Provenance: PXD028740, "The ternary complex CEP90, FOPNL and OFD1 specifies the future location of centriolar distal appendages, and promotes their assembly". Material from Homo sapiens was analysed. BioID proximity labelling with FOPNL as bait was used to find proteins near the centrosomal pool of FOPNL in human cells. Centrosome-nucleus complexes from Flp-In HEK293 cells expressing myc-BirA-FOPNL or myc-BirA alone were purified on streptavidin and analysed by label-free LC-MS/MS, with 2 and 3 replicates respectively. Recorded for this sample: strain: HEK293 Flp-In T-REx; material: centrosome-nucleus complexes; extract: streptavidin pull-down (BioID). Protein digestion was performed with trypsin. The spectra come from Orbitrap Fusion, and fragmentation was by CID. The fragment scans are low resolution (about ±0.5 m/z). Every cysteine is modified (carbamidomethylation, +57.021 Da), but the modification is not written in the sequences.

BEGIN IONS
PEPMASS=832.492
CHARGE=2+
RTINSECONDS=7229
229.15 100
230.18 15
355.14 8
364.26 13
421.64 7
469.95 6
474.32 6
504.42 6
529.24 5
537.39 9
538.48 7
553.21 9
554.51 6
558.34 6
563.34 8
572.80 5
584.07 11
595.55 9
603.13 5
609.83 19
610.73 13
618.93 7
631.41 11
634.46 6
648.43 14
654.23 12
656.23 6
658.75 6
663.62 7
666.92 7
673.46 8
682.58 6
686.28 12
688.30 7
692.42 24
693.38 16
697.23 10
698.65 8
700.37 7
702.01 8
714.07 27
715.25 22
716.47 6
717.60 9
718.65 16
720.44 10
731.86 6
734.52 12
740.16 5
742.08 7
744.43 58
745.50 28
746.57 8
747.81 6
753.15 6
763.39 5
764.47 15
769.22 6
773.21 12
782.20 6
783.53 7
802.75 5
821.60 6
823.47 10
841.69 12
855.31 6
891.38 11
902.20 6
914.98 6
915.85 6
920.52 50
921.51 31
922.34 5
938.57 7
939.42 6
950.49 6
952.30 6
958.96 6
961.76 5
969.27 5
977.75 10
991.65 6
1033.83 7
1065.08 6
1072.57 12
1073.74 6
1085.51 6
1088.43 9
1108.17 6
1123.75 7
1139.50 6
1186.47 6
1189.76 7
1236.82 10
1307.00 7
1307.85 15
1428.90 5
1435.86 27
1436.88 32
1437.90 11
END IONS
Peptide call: LHIPVIAPPPSLAEPL 85%
Chemical formula: C80H130N18O20 | Calculated mass: 1662.9709 Da | Intensity explained: 32% | Bonds covered: 6 of 15 | Protein's organism: Homo sapiens | Observed mass: 1662.969 Da | Termini: one end was not made by the enzyme | Order taken from the database: L1-I3, P4-I6, P10-E14, P15-L16
Ions assigned: y(2) (229.15), b(7) (744.43), y(9) (920.52), y(9) isotope (921.51), b(7) isotope (745.50), b(14) (1435.86), b(14)(2+) (718.65), b(3) (364.26), b(8) (841.69), b(6) (673.46), b(9) (938.57), y(10) (991.65)